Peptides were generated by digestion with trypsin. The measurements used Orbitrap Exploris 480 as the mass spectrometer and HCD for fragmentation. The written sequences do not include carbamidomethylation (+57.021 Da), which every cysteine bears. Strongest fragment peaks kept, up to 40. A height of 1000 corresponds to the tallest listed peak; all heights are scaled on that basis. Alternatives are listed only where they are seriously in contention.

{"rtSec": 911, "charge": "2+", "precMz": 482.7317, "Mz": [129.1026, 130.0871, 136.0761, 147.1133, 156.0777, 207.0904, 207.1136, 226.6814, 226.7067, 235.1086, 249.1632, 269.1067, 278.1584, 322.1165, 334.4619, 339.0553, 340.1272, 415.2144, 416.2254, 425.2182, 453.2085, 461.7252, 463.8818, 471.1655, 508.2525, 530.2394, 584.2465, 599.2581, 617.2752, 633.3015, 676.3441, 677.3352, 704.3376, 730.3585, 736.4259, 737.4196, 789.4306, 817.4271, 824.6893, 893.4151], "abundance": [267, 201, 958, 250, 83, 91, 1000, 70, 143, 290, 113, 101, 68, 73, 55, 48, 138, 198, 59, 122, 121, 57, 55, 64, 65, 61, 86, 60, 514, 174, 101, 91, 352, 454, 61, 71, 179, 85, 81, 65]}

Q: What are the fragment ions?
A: y1 147.1133; y2 278.1584; y3 415.2144; y4 530.2394; y5 617.2752; y6 730.3585; y7 893.4151; b2 235.1086; y1-H2O 129.1026; y1-NH3 130.0871; y5-H2O 599.2581; a2 207.1136; int(HM) 269.1067; int(SDH-H2O) 322.1165; int(SDH) 340.1272; int(ISDH) 453.2085; int(SDHM) 471.1655; imm. Y 136.0761

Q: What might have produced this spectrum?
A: AYISDHMK - confident, 99%